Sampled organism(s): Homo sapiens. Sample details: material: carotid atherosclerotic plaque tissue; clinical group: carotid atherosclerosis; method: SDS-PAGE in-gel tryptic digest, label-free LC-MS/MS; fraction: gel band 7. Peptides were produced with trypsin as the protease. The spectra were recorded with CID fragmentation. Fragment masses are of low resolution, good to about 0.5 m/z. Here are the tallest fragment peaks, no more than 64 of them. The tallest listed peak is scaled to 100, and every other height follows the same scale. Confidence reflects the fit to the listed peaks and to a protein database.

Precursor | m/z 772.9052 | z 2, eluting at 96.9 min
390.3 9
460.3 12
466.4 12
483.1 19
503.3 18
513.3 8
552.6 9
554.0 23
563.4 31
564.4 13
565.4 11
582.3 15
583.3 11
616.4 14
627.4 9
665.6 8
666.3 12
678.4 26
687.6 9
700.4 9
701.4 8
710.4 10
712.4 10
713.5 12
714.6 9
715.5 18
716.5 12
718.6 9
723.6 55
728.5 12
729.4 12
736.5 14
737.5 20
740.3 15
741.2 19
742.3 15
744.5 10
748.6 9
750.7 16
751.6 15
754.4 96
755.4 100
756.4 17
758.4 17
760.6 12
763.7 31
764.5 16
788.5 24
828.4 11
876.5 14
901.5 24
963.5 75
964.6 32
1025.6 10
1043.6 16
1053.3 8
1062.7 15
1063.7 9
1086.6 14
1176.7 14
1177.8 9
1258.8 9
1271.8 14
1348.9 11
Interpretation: VPTANVSVVDLTC(+57.02)R(+14.02) 55%; else VPTANVSVVD(+14.02)LTC(+57.02)R 35%
Species: Homo sapiens
Neutral mass: 1543.796 Da
Identified fragments (top candidate): 466.4 (b5-NH3), 483.1 (b5), 563.4 (y4), 582.3 (b6), 678.4 (y5), 723.6 (y13²⁺), 763.7 (precursor-H2O²⁺), 876.5 (y7), 963.5 (y8), 964.6 (y8 M+1), 1062.7 (y9), 1063.7 (y9 M+1), 1176.7 (y10), 1177.8 (y10 M+1), 1348.9 (y12)